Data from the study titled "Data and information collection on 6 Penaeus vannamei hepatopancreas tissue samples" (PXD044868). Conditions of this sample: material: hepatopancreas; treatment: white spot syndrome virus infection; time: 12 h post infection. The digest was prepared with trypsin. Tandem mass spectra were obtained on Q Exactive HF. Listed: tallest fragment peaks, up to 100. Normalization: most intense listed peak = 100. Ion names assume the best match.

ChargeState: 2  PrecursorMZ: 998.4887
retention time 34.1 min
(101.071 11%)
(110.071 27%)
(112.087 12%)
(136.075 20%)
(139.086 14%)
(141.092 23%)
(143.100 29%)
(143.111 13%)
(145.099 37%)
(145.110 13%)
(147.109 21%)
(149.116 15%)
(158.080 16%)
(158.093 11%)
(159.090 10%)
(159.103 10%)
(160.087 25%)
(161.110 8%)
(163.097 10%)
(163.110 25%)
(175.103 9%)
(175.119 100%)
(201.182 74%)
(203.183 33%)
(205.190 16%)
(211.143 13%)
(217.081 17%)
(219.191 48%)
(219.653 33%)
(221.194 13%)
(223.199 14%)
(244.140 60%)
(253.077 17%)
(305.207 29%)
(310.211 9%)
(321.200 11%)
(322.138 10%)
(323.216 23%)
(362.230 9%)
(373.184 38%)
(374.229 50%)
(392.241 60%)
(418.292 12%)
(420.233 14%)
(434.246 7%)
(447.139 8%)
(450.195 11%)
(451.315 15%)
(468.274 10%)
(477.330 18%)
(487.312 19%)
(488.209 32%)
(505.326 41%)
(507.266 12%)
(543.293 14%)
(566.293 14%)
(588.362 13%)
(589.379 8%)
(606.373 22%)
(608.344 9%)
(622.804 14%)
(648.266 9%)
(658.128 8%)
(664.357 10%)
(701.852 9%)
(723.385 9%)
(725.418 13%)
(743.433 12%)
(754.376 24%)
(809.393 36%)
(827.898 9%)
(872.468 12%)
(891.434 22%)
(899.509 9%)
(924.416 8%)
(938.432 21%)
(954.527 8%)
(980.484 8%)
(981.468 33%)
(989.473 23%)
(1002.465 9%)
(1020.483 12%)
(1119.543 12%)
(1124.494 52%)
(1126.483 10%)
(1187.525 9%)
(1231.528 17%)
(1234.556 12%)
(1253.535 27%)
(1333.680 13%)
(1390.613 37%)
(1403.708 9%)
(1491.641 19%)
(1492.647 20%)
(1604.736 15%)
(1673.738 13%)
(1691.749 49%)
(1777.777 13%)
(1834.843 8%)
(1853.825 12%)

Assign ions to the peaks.
- 175.119: y1 +R
- 566.293: y4 +VYE
- 809.393: y6 +GW
- 938.432: y7 +E
- 1124.494: y9 +GE
- 1253.535: y10 +E
- 1491.641: y12 +TH
- 1604.736: y13 +L
- 392.241: b1 +[iTRAQ8plex]-S
- 505.326: b2 +L
- 606.373: b3 +T
- 743.433: b4 +H
- 872.468: b5 +E
- 622.804: b9^2+
- 158.093: y1-17
- 450.195: y3-17
- 487.312: b2-18
- 588.362: b3-18
- 725.418: b4-18
- 477.330: a2
- 989.473: precursor-18^2+
- 110.071: immonium H
- 112.087: immonium R-17
- 136.075: immonium Y
- 159.090: immonium W
- 1492.647: y12 isotope

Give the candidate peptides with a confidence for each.
* [iTRAQ8plex]-SLTHEGEEGWVYER (99%)

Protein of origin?
pyridoxal 5'-phosphate synthase (C7M84_014946, A0A3R7PCX9), residues 236 to 249.

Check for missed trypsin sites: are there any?
None were missed.